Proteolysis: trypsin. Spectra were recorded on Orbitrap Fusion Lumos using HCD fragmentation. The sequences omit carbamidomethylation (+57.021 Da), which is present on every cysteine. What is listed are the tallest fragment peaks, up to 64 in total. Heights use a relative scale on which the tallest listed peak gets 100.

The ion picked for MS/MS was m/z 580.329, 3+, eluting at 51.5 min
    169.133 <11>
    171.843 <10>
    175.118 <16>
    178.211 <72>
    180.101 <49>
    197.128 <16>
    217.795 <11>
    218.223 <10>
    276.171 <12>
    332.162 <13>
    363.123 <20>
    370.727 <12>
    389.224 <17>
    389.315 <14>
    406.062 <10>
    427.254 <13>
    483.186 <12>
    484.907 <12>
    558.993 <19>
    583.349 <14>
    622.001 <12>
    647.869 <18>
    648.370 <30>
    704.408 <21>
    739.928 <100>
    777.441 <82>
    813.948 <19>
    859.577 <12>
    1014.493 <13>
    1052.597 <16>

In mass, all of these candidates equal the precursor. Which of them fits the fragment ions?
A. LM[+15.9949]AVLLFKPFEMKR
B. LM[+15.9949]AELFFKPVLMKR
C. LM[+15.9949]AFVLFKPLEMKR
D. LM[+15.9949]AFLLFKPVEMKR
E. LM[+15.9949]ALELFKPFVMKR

Answer: E (LM[+15.9949]ALELFKPFVMKR). Matched b and y ions by option: 4 for A, 5 for B, 4 for C, 4 for D and 9 for E.

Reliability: firm
Explained peaks: [(175.118, "y1"), (197.128, "b2-CH4SO"), (276.171, "internal FK"), (332.162, "b3"), (389.224, "y6 2+"), (427.254, "internal ALEL"), (558.993, "precursor-CH4SO 3+"), (583.349, "y9 2+"), (647.869, "y10 2+"), (704.408, "y11 2+"), (739.928, "y12 2+"), (777.441, "y6"), (1052.597, "y8")]